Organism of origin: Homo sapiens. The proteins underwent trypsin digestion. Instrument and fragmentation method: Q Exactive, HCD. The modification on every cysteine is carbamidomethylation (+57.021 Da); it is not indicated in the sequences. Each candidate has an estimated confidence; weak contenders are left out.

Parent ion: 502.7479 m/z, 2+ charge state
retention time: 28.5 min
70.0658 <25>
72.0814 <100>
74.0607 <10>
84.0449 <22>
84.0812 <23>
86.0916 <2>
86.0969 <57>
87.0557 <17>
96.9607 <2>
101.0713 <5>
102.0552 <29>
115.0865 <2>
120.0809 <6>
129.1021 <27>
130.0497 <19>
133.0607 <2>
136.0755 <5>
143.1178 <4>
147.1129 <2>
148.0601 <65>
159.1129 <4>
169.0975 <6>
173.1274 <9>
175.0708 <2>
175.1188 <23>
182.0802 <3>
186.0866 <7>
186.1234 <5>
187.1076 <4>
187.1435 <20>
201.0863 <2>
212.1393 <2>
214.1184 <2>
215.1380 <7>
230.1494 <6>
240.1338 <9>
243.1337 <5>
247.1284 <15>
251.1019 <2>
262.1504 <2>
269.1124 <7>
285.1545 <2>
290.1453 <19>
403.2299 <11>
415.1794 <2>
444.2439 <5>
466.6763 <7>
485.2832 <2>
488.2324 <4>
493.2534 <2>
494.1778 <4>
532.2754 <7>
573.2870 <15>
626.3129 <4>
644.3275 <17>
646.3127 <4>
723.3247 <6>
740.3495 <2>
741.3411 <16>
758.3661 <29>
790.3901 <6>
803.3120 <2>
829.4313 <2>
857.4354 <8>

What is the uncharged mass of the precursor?
1003.481 Da, which is the difference m/z − 1.00728 multiplied by 2.

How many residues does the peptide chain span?
It contains 9 residues.

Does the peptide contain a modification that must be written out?
None to report.

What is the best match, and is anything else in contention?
{"KSDLEANVE": "99%"}

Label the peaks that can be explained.
72.0814 [imm V]; 148.0601 [y1]; 86.0969 [imm L/I]; 102.0552 [imm E]; 758.3661 [b7]; 84.0812 [imm K-17]; 84.0449 [imm E-18]; 130.0497 [y1-18]; 87.0557 [imm N]; 644.3275 [b6]; 741.3411 [b7-17]; 573.2870 [b5]; 247.1284 [y2]; 857.4354 [b8]; 186.0866 [internal AN]; 215.1380 [internal LE-28]; 444.2439 [b4]; 186.1234 [internal NV-28]; 243.1337 [internal LE]; 626.3129 [b6-18]; 201.0863 [internal EA]; 415.1794 [y4-17]; 740.3495 [b7-18]; 214.1184 [internal NV]; 285.1545 [internal ANV]

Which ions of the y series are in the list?
y1 and y2.